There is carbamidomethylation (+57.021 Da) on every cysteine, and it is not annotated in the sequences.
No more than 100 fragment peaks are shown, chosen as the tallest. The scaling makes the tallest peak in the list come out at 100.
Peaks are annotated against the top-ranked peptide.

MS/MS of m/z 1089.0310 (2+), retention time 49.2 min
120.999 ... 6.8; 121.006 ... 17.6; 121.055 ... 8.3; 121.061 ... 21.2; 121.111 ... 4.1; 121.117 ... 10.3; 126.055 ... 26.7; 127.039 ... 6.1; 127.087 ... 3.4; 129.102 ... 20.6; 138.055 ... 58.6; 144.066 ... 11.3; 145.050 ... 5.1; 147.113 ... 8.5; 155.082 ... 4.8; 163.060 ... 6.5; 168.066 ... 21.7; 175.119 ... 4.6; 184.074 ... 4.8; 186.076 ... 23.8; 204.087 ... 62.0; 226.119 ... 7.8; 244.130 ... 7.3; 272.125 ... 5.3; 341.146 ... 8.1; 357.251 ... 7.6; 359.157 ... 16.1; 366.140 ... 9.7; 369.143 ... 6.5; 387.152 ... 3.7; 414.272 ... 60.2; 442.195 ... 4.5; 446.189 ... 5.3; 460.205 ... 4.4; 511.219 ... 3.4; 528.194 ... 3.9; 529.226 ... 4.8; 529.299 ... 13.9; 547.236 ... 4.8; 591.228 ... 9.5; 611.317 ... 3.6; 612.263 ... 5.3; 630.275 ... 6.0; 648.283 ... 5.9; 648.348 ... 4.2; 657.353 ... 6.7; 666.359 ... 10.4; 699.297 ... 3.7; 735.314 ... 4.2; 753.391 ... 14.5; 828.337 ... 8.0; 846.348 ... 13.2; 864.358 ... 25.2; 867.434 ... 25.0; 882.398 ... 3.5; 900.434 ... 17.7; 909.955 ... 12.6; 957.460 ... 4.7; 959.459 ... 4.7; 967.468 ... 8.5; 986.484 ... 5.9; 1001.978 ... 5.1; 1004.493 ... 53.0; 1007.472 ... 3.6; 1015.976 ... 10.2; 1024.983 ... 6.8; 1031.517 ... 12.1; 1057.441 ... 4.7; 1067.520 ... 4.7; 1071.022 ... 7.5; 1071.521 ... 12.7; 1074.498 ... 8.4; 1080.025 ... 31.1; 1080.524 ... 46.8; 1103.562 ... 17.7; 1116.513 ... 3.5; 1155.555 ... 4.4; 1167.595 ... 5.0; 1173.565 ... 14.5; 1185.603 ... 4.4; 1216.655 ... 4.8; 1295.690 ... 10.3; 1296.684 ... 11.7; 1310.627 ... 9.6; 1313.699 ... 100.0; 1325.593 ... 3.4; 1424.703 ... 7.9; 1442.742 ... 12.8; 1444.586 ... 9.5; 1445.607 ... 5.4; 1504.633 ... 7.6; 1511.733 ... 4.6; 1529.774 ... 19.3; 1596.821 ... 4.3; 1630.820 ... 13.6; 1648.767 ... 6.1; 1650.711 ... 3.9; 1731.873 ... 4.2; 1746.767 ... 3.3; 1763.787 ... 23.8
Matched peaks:
147.113: y1
357.251: y3
414.272: y4
529.299: y5
666.359: y6
753.391: y7
867.434: y8
1004.493: y9
1103.562: y10
1216.655: y11
1313.699: y12
657.353: y12(2+)
1442.742: y13
1529.774: y14
1630.820: y15
1731.873: y16
909.955: y17(2+)
967.468: y18(2+)
1031.517: y19(2+)
244.130: b2
359.157: b3
446.189: b4
547.236: b5
648.283: b6
735.314: b7
864.358: b8
1074.498: b10
1173.565: b11
1310.627: b12
1648.767: b15
1763.787: b16
882.398: b16(2+)
1015.976: b19(2+)
129.102: y1-H2O
648.348: y6-H2O
986.484: y9-H2O
1295.690: y12-H2O
1296.684: y12-NH3
226.119: b2-H2O
341.146: b3-H2O
529.226: b5-H2O
630.275: b6-H2O
846.348: b8-H2O
1155.555: b11-H2O
1746.767: b16-NH3
1007.472: b19-NH3(2+)
1080.025: precursor-H2O(2+)
1080.524: precursor-NH3(2+)
127.087: int GP-CO
155.082: int GP
Putative peptide: DKDSTTSEPLVHNSHDGPLK
Posterior probability: 0.99
Mods: none
Elemental formula: C91H145N27O35
Matched intensity: 60%
Backbone bonds with an ion: 18 of 19
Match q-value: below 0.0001
Measured neutral mass: 2176.047 Da
Residues the ladder does not order: P18-L19

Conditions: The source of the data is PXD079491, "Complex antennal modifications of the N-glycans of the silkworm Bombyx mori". Origin (species): Bombyx mori. Silkworm proteins, HILIC-enriched and trypsin-digested in solution (or gel bands in-gel digested), run on an Ultimate 3000 nano-HPLC with PepMap precolumn and a Q Exactive HF by LC-MS/MS. The proteins had been digested by trypsin. The peptide ions were fragmented by HCD; the mass spectrometer was Q Exactive HF.